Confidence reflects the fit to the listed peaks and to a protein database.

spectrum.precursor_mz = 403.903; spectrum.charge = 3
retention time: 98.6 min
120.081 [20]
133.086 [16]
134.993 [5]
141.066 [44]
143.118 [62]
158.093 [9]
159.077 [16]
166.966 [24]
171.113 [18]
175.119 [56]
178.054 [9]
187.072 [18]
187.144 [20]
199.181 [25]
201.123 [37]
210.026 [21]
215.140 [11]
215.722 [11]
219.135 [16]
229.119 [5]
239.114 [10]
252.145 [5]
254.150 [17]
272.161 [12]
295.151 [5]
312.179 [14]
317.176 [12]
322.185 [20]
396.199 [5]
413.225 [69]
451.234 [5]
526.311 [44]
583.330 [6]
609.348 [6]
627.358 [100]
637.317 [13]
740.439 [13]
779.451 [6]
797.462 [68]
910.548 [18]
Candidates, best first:
* ADILGLTLTHR [firm]
Modifications: none
Formula: C53H92N16O16
Monoisotopic mass: 1208.6877 Da
Cleavages seen: 8 of 10
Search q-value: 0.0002
Protein match: Uncharacterized protein (IscW_ISCW009032, B7Q381)
Position in protein: 1449-1459
Organism: Ixodes scapularis
Observed mass: 1208.687 Da
Order not fixed by the main ion series: A1-D2, L4-G5
Fragment matches: {"y1 +R": 175.119, "y2 +H": 312.179, "y3 +T": 413.225, "y4 +L": 526.311, "y5 +T": 627.358, "y6 +L": 740.439, "y8 +LG": 910.548, "b2 +AD": 187.072, "y1-NH3": 158.093, "y2-NH3": 295.151, "y3-NH3": 396.199, "y5-H2O": 609.348, "y7-H2O": 779.451, "a2": 159.077, "a3": 272.161, "int(LG-CO)": 143.118, "int(LG)": 171.113, "int(LT-CO)": 187.144, "int(DI-CO)": 201.123, "int(LT)": 215.140, "int(DI)": 229.119, "int(TH)": 239.114}

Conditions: Species sampled: Ixodes scapularis. Extracellular vesicles secreted by ex vivo cultured salivary glands of partially fed adult female Ixodes scapularis were purified on a sucrose density gradient and their protein cargo was characterised by label-free proteomics. This is a descriptive cargo catalogue from two independent vesicle preparations, with no compared conditions. The sample: material: salivary gland extracellular vesicles; time: partially fed adult female, 24 hours ex vivo culture; medium: L15C300 vesicle-free medium; extract: sucrose gradient vesicle fraction. enzyme=trypsin. Measurements were performed with Q Exactive HF as the instrument.